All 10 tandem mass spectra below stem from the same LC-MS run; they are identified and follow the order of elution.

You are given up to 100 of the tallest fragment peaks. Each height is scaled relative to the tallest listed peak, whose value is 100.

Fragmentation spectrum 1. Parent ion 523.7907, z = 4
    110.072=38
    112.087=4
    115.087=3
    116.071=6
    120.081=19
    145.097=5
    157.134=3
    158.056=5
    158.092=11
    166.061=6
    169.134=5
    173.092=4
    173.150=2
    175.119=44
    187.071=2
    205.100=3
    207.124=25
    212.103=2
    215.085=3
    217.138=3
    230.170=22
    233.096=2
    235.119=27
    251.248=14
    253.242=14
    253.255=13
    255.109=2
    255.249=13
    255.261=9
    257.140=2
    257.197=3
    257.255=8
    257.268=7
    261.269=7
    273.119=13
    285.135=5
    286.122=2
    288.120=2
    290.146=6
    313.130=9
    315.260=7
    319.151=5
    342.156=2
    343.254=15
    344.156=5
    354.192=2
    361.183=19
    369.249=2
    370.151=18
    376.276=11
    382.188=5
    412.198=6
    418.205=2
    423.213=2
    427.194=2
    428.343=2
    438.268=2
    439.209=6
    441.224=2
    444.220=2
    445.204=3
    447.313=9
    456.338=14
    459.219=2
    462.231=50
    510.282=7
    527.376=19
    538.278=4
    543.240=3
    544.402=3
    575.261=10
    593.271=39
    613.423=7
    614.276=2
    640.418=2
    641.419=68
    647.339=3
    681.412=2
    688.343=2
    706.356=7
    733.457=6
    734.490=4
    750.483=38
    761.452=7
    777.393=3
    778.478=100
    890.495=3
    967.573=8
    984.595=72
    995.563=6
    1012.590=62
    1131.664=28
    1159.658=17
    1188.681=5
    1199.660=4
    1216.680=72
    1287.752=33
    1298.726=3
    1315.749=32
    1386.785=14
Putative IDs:
1. [TMT6plex]-LLANHPHFGVALMTADR - 99%
Modified residues: a TMT 6/10/11-plex tag on the N-terminus; Mass error: +4.1 ppm; Backbone bonds with an ion: 16 of 16
Fragment ions:
ion	m/z
b5+	778.478
b9+	1216.680
a7+	984.595
b4+	641.419
b7+	1012.590
y4+	462.231
y1+	175.119
y5+	593.271
imm. H	110.072
a5+	750.483
a10+	1287.752
b10+	1315.749
a8+	1131.664
internal HP	235.119
internal HP-CO	207.124
tag ion	230.170
b3+	527.376
imm. F	120.081
y3+	361.183
b8+	1159.658
b1+	343.254
b2+	456.338
b11+	1386.785
y2-NH3+	273.119
y1-NH3+	158.092
y5-H2O+	575.261
b5-NH3+	761.452
y6+	706.356
a4+	613.423
a1+	315.260
y2+	290.146
b7-NH3+	995.563
internal PHFG	439.209
internal PHF	382.188
y3-NH3+	344.156
internal HF	285.135
internal TA-CO	145.097
a9+	1188.681
b9-NH3+	1199.660
internal TA	173.092
internal PHFGV	538.278
imm. R-NH3	112.087
y7+	777.393
y4-NH3+	445.204
internal MT-CO	205.100
internal MT-H2O	215.085
b10-NH3+	1298.726
internal MT	233.096
internal TAD	288.120
internal AD	187.071
b6++	438.268
internal HFGV	441.224
internal HFG	342.156
a2+	428.343
y4-H2O+	444.220
internal HF-CO	257.140
y6-H2O+	688.343

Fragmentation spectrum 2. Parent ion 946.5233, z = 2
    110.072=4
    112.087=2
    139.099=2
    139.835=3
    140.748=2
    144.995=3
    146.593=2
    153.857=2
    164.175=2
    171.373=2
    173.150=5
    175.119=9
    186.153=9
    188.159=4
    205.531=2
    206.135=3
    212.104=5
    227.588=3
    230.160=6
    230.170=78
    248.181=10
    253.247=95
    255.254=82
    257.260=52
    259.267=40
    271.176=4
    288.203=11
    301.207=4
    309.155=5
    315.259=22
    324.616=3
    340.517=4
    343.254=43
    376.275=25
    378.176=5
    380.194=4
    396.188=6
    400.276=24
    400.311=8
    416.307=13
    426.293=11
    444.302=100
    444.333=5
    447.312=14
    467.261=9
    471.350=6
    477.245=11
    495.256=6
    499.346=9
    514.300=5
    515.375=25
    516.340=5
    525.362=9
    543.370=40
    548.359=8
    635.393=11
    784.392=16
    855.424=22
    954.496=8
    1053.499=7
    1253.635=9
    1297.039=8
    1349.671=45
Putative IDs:
1. [+229.1629]-LTVPGGPSVAC[+45.9877]STAK[+229.1629] - 90%
Fragment ions:
ion	m/z
b2+	444.302
tag ion	230.170
y12+	1349.671
b1+	343.254
b3+	543.370
y1+	376.275
a3+	515.375
y6+	855.424
a1+	315.259
y5+	784.392
y2+	447.312
a2+	416.307
y4+	635.393
b2-H2O+	426.293
b3-H2O+	525.362
y3+	548.359
y7+	954.496
internal PGGPS	396.188
internal PGGPSV	495.256
internal PGG	212.104
internal PGGP	309.155

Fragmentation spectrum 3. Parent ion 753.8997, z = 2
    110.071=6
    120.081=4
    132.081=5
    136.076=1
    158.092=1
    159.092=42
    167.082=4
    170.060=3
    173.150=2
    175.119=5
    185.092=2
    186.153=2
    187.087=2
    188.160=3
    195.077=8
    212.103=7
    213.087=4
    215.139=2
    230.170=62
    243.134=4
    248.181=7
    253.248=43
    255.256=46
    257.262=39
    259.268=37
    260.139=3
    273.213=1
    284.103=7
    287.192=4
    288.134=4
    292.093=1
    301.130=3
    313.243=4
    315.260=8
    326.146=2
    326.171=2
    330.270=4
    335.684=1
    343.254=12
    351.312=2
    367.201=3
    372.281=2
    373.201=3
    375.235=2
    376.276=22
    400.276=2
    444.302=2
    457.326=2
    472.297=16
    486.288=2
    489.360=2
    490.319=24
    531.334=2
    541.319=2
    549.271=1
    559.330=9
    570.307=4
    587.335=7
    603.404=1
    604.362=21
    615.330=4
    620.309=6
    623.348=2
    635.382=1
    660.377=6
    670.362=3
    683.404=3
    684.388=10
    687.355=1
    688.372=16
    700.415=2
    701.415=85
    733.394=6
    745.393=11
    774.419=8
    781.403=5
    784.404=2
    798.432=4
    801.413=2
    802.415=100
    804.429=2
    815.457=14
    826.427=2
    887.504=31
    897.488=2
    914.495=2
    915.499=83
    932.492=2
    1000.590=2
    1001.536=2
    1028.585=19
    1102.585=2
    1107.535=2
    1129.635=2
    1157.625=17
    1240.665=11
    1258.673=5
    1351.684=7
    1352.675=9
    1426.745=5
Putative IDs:
1. [+229.1629]-GLC[+45.9877]AIAQAESLR - 90%
Fragment ions:
ion	m/z
tag ion	230.170
y8+	887.504
precursor-NH3++	745.393
y7+	774.419
b5+	733.394
b4+	620.309
y1+	175.119
b1+	287.192
b2+	400.276
a2+	372.281
y3+	375.235
y10+	1107.535
b7+	932.492
b6+	804.429
b3+	549.271
y1-NH3+	158.092
Looks chimeric with: [TMT6plex]-IESEGGLIETWNPNNK[TMT6plex]/3 at m/z 753.74, with y1+ 376.276, b2+ 472.297, y2+ 490.319, b3+ 559.330, y3+ 604.362, b4+ 688.372, y4+ 701.415, b6+ 802.415, y5+ 815.457, b7+ 915.499, y6+ 1001.536, b8+ 1028.585, y7+ 1102.585, b9+ 1157.625, b10+ 1258.673

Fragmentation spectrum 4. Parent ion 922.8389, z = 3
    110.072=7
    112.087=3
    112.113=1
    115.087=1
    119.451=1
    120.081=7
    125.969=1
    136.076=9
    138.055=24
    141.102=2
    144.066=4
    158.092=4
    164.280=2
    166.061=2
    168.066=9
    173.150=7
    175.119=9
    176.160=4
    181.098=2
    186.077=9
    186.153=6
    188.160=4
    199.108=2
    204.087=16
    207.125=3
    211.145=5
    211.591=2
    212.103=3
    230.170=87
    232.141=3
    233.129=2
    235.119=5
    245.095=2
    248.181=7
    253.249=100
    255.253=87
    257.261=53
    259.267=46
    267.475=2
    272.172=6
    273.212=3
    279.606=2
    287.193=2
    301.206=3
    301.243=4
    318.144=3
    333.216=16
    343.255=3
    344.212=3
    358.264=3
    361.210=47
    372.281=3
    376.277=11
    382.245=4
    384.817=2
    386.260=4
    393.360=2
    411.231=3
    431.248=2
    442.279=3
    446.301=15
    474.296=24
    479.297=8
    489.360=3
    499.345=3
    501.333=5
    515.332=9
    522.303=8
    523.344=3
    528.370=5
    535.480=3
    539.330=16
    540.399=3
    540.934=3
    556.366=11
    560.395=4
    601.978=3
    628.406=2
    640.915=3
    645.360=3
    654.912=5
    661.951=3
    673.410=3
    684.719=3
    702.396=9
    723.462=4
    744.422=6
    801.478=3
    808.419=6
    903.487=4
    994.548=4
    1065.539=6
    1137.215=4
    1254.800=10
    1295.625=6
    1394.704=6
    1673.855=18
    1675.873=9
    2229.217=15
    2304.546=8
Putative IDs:
1. [TMT6plex]-MIPTK[TMT6plex]PM[Oxidation]VVETFSEYPPLGR - 99%
Modified residues: a TMT 6/10/11-plex tag on the N-terminus, a TMT 6/10/11-plex tag on K5 and oxidation on M7; Mass error: +1.7 ppm; Backbone bonds with an ion: 11 of 19
Fragment ions:
ion	m/z
tag ion	230.170
b1+	361.210
b2+	474.296
y15-CH4SO+	1673.855
y5+	539.330
a1+	333.216
a2+	446.301
y18-CH4SO+	2229.217
internal PTK[TMT6plex]	556.366
y6+	702.396
imm. Y	136.076
y1+	175.119
b5++	515.332
y5-NH3+	522.303
imm. F	120.081
y11+	1295.625
y12+	1394.704
y9+	1065.539
y1-NH3+	158.092
y4+	442.279
imm. R-NH3	112.087
y2+	232.141

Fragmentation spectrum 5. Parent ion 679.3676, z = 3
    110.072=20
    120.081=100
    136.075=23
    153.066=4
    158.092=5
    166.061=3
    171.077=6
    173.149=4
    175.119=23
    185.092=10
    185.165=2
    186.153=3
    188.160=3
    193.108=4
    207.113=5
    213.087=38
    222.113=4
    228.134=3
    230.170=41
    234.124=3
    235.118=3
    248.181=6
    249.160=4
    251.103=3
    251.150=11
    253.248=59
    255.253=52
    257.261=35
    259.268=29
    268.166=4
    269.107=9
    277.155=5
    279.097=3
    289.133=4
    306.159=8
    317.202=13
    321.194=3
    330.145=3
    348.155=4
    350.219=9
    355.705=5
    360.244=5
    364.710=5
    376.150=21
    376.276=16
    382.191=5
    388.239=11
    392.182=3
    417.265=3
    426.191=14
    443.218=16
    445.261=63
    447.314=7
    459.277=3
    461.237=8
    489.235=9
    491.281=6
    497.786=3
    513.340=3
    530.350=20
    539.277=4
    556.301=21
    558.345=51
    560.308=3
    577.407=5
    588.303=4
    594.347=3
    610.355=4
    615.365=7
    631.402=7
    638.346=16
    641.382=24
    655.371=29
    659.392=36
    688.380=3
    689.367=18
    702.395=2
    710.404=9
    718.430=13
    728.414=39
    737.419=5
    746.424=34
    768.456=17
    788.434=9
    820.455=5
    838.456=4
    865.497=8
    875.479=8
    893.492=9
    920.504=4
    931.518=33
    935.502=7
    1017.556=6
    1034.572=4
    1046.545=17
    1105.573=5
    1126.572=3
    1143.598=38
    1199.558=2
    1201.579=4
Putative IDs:
1. [TMT6plex]-SAGLTSFPDYLVLHMR - 99%
Modified residues: a TMT 6/10/11-plex tag on the N-terminus; Mass error: +2.3 ppm; Backbone bonds with an ion: 15 of 15
Fragment ions:
ion	m/z
imm. F	120.081
b3+	445.261
b4+	558.345
tag ion	230.170
b6-H2O+	728.414
internal PD	213.087
y9+	1143.598
b5+	659.392
b6+	746.424
y7+	931.518
y5+	655.371
b5-H2O+	641.382
imm. Y	136.075
y1+	175.119
y4+	556.301
internal PDY	376.150
imm. H	110.072
a4+	530.350
y6+	768.456
y8+	1046.545
y3+	443.218
y5-NH3+	638.346
y3-NH3+	426.191
b1+	317.202
a6+	718.430
b2+	388.239
internal LH	251.150
internal PD-CO	185.092
internal HM	269.107
internal PDYL	489.235
b7+	893.492
internal VLH	350.219
a7+	865.497
y2+	306.159
b7-H2O+	875.479
internal LHM	382.191
b9+	1105.573
internal YL	277.155
a2+	360.244
y1-NH3+	158.092
internal PDYLV	588.303
internal YL-CO	249.160
y4-NH3+	539.277
y3++	222.113
y2-NH3+	289.133
y9-NH3+	1126.572
internal DY	279.097
a3+	417.265
internal DY-CO	251.103
internal DYL	392.182

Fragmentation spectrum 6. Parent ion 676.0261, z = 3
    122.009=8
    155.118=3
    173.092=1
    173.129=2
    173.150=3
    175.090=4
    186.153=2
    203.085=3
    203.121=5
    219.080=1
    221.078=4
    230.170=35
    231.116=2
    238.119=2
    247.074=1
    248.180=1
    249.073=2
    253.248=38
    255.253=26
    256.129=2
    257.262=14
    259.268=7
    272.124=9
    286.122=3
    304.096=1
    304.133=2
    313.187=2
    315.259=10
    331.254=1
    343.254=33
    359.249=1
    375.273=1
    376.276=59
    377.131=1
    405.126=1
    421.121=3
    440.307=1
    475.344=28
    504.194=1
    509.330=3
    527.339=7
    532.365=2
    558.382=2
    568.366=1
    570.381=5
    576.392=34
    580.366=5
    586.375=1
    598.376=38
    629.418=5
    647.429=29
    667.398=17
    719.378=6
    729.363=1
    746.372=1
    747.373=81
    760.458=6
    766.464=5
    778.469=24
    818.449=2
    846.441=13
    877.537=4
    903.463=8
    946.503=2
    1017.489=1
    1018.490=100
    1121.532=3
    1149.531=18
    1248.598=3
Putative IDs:
1. [+229.1629]-LPSAC[+45.9877]VGDMVMATVK[+229.1629] - 90%
Fragment ions:
ion	m/z
b8+	1018.490
b5+	747.373
y1+	376.276
b4+	598.376
tag ion	230.170
y3+	576.392
b1+	343.254
y4+	647.429
y2+	475.344
y5+	778.469
b9+	1149.531
b6+	846.441
a1+	315.259
internal VGD	272.124
b7+	903.463
b3+	527.339
y5-H2O+	760.458
a5+	719.378
y4-H2O+	629.418
a4+	570.381
internal MV-CO	203.121
b4-H2O+	580.366
internal MA-CO	175.090
y6+	877.537
internal C[+45.9877]V-CO	221.078
internal C[+45.9877]VGD	421.121
internal MA	203.085
b10+	1248.598
a9+	1121.532
b3-H2O+	509.330
internal MAT-H2O	286.122
internal MV	231.116
internal C[+45.9877]V	249.073
a6+	818.449
y3-H2O+	558.382
internal MAT	304.133
internal PSA	256.129
internal PSA-H2O	238.119
internal PSAC[+45.9877]	405.126
internal PSAC[+45.9877]V	504.194
internal DM-CO	219.080
internal GDM	304.096
b2+	440.307
internal DM	247.074
internal AT	173.092
y1-NH3+	359.249
internal AC[+45.9877]VG	377.131
b5-H2O+	729.363

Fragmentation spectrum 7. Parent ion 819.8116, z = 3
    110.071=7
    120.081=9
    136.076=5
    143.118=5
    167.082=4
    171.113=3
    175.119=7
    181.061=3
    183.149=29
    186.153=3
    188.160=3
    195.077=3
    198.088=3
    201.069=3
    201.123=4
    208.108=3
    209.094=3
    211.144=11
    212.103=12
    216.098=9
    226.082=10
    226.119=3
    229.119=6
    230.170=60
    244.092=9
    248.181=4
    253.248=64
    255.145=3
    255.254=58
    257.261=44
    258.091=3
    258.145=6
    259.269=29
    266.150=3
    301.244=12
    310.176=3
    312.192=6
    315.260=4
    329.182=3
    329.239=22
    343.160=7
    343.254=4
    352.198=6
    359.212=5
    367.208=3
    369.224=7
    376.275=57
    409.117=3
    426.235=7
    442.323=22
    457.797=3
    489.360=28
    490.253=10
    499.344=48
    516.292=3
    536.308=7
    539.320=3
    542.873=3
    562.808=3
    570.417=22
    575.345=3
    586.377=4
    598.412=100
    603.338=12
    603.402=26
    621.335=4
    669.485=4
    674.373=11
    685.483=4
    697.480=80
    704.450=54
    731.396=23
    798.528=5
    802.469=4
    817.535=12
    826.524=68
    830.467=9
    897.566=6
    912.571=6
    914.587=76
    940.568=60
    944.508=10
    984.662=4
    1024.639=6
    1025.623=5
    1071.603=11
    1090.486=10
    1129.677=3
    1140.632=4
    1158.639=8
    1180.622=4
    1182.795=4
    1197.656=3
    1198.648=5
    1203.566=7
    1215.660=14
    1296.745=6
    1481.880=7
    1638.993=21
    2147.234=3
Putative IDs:
1. [TMT6plex]-VLGVVENMSGLSQPITNLK[TMT6plex] - 99%
Modified residues: a TMT 6/10/11-plex tag on the N-terminus and a TMT 6/10/11-plex tag on K19; Mass error: +2.1 ppm; Backbone bonds with an ion: 17 of 18
Fragment ions:
ion	m/z
b4+	598.412
b5+	697.480
y6+	914.587
b6+	826.524
b7+	940.568
tag ion	230.170
y1+	376.275
y4+	704.450
b3+	499.344
internal PI-CO	183.149
y2+	489.360
y3+	603.402
a4+	570.417
b1+	329.239
b2+	442.323
b10+	1215.660
y5+	817.535
a1+	301.244
internal PI	211.144
b8+	1071.603
internal EN-H2O	226.082
internal EN	244.092
internal SQ	216.098
b9+	1158.639
internal VEN	343.160
internal LSQP	426.235
y7-H2O+	1024.639
y6-NH3+	897.566
a7+	912.571
internal PIT	312.192
internal SGL	258.145
internal VE	229.119
internal LG-CO	143.118
a6+	798.528
y7-NH3+	1025.623
y3-NH3+	586.377
b9-H2O+	1140.632
a5+	669.485
internal LS	201.123
internal LSQ	329.182
y6++	457.797
y8+	1129.677
internal LG	171.113
b10-H2O+	1197.656
internal SQ-H2O	198.088
internal PITNL	539.320
internal QP	226.119

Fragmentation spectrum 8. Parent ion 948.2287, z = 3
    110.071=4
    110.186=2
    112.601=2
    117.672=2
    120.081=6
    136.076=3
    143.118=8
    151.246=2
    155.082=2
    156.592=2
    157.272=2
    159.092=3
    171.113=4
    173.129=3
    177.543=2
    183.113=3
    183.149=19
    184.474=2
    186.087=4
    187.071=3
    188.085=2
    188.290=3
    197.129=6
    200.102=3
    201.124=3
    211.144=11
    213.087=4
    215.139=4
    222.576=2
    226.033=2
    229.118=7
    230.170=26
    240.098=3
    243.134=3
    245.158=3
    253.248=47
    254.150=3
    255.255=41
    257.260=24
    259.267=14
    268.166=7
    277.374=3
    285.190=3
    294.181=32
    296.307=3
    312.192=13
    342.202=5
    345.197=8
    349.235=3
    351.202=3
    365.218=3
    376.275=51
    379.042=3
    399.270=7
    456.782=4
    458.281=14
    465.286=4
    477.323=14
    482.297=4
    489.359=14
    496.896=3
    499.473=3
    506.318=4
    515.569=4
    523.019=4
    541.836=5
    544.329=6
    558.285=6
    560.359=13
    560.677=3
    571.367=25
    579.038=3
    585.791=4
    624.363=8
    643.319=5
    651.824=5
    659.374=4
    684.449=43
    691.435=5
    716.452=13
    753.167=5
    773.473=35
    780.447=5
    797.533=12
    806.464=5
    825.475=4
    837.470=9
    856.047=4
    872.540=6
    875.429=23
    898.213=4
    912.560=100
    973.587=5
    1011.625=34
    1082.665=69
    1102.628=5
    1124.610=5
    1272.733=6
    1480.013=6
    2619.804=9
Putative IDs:
1. [TMT6plex]-DILLLDVAPLTLGIETVGGVM[Oxidation]TK[TMT6plex] - 99%
Modified residues: a TMT 6/10/11-plex tag on the N-terminus, oxidation on M21 and a TMT 6/10/11-plex tag on K23; Mass error: +3.5 ppm; Backbone bonds with an ion: 13 of 22
Fragment ions:
ion	m/z
b6+	912.560
b8+	1082.665
y1+	376.275
b4+	684.449
y6-CH4SO+	773.473
b7+	1011.625
internal PLT-H2O	294.181
tag ion	230.170
b3+	571.367
b2+	458.281
y2+	477.323
internal PLT	312.192
y3-CH4SO+	560.359
y5-CH4SO+	716.452
b5+	797.533
y6+	837.470
y3+	624.363
b1+	345.197
internal VAP	268.166
y7-CH4SO+	872.540
y11-CH4SO+	1272.733
y8-CH4SO+	973.587
y5+	780.447
y9-CH4SO+	1102.628
internal LLD	342.202
internal PLTLG	482.297

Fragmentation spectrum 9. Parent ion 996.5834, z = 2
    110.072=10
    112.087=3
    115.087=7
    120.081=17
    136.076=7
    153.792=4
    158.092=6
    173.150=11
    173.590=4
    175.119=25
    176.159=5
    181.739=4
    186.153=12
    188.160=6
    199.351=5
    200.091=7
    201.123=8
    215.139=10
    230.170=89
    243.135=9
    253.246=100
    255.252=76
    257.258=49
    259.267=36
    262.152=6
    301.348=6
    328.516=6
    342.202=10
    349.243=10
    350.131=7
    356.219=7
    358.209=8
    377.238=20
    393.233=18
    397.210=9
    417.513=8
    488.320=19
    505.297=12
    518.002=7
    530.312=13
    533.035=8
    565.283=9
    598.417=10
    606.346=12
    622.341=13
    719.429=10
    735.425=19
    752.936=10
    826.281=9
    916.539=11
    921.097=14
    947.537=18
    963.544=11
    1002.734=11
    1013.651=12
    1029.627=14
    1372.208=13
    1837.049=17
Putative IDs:
1. [TMT6plex]-YQTLIDLSVIEILSR - 99%
Modified residues: a TMT 6/10/11-plex tag on the N-terminus; Mass error: +0.8 ppm; Backbone bonds with an ion: 8 of 14
Fragment ions:
ion	m/z
tag ion	230.170
y1+	175.119
y4+	488.320
b4+	735.425
b1+	393.233
y9+	1029.627
b3+	622.341
b6+	963.544
y8+	916.539
y3-NH3+	358.209
imm. Y	136.076
y2+	262.152
y1-NH3+	158.092
imm. R-NH3	112.087

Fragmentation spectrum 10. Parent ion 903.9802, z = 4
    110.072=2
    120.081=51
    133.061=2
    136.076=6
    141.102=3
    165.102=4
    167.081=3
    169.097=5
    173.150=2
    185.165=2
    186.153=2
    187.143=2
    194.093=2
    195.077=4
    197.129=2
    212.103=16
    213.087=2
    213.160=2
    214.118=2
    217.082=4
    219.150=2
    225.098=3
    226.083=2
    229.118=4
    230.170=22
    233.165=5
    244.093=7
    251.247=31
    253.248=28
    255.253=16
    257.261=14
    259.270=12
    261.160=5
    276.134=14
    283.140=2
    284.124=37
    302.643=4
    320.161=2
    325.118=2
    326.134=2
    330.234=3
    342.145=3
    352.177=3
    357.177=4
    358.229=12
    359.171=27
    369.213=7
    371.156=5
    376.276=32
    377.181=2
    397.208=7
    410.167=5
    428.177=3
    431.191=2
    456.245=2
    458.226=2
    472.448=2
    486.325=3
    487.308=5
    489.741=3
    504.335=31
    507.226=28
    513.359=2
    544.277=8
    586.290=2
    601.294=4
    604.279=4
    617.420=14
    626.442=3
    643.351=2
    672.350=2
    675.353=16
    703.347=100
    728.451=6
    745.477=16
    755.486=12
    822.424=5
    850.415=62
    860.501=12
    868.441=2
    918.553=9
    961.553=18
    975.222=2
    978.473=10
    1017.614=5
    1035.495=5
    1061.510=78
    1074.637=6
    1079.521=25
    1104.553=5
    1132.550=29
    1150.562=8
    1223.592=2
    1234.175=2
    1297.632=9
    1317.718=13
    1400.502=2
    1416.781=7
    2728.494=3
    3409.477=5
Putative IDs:
1. [+229.1629]-QC[+45.9877]PVFQTAFLVGSPADIFVNELTDQLQK[+229.1629] - 90%
Fragment ions:
ion	m/z
b4+	703.347
b7-H2O+	1061.510
b5+	850.415
imm. F	120.081
internal PAD	284.124
y1+	376.276
y2+	504.335
b8-H2O+	1132.550
b2+	507.226
internal FQT-H2O	359.171
b7+	1079.521
tag ion	230.170
y6+	961.553
a4+	675.353
y4+	745.477
y3+	617.420
internal FQ	276.134
y9+	1317.718
y5+	860.501
b1+	358.229
b6+	978.473
b9+	1297.632
b8+	1150.562
internal PADIF	544.277
internal PADI	397.208
internal NE	244.093
y10+	1416.781
y4-NH3+	728.451
y7+	1074.637
internal FL	261.160
y2-NH3+	487.308
internal FL-CO	233.165
internal SPAD	371.156
a5+	822.424
internal PA	169.097
internal NEL	357.177
b3+	604.279
internal DI	229.118
internal TD	217.082
internal PA-CO	141.102
a1+	330.234
y2-H2O+	486.325
internal LV	213.160
internal VNEL	456.245
internal VN	214.118
internal LV-CO	185.165
internal FQT	377.181
internal NELT	458.226
internal TAF	320.161
internal NE-H2O	226.083
internal PV	197.129
Looks chimeric with: [TMT6plex]-LIGLEYVISENLFLTLPDEEK[TMT6plex]PLWHSHLYEVK[TMT6plex]/5 at m/z 903.31, with b3+ 513.359, b4+ 626.442, b5+ 755.486, b6+ 918.553, b7+ 1017.614

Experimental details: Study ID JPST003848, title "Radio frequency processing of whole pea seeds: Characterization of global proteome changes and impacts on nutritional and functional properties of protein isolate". Sample origin: Lathyrus oleraceus subsp. oleraceus. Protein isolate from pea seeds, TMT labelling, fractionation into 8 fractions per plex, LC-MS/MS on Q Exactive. Sample conditions: material: seed protein isolate. The protease used was trypsin. Data were collected on Q Exactive.